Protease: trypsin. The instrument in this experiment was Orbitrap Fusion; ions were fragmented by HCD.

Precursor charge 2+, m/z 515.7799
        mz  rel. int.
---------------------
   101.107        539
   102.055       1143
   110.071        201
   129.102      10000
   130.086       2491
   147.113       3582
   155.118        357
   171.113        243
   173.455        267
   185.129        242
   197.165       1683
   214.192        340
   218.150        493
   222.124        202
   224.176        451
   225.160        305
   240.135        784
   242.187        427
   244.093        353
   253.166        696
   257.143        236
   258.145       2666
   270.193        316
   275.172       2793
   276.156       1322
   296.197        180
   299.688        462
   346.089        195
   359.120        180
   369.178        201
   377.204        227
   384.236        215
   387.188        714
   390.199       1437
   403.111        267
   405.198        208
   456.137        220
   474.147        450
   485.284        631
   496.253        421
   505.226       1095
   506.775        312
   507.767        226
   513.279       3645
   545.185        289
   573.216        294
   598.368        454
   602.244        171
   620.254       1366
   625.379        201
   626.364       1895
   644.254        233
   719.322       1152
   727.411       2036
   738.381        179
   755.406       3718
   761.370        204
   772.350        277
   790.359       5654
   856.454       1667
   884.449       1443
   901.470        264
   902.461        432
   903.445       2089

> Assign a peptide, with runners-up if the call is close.
IRNEIEEK
Confidence: 99%

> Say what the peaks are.
101.11  imm K
102.06  imm E
129.10  y1-H2O
130.09  y1-NH3
147.11  y1
253.17  b2-NH3
257.14  b4++
258.15  y2-H2O
270.19  b2
276.16  y2
384.24  b3
387.19  y3-H2O
405.20  y3
485.28  a4
496.25  b4-NH3
506.78  p-H2O++
513.28  b4
598.37  a5
626.36  b5
727.41  a6
738.38  b6-NH3
755.41  b6
761.37  y6
856.45  a7
884.45  b7

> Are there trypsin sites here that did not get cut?
Missed cleavage count: 1; located after R2.

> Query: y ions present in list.
y1, y2, y3 and y6.